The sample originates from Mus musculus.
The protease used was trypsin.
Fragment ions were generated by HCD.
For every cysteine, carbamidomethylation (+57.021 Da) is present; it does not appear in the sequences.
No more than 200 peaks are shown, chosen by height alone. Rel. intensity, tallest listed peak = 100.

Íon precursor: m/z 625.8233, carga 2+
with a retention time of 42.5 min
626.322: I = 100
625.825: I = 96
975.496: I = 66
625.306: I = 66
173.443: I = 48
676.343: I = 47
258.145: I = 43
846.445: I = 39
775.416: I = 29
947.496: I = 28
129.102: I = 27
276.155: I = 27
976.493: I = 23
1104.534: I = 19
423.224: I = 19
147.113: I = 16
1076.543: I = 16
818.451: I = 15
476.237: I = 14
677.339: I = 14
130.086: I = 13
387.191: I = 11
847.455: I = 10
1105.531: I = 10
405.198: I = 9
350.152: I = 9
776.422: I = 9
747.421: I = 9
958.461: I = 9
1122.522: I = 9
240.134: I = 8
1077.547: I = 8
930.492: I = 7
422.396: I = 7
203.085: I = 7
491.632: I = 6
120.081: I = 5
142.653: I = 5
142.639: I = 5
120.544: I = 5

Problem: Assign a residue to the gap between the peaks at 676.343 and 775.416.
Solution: Delta = 99.073; match: valine (V) (residue mass 99.068).

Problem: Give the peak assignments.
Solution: precursor++ 13C (626.322); precursor++ (625.825); b8+ (975.496); b5+ (676.343); y2-H2O+ (258.145); b7+ (846.445); b6+ (775.416); a8+ (947.496); y1-H2O+ (129.102); y2+ (276.155); b8+ 13C (976.493); b9+ (1104.534); y1+ (147.113); y9-H2O+ (1076.543); a7+ (818.451); y4+ (476.237); y1-NH3+ (130.086); y3-H2O+ (387.191); b7+ 13C (847.455); b9+ 13C (1105.531); y3+ (405.198); b6+ 13C (776.422); a6+ (747.421); b8-NH3+ (958.461); y9-H2O+ 13C (1077.547)

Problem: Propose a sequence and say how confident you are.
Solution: RLYNEVAEEK
Confidence: secure

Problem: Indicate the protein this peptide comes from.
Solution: Centrosomal protein of 131 kDa (Cep131, Q62036), residues 772 to 781.

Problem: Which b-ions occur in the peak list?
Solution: b5, b6, b7, b8 and b9.

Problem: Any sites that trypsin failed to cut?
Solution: The chain stayed uncut after R1, which makes 1.

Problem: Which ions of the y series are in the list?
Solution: y1, y2, y3 and y4.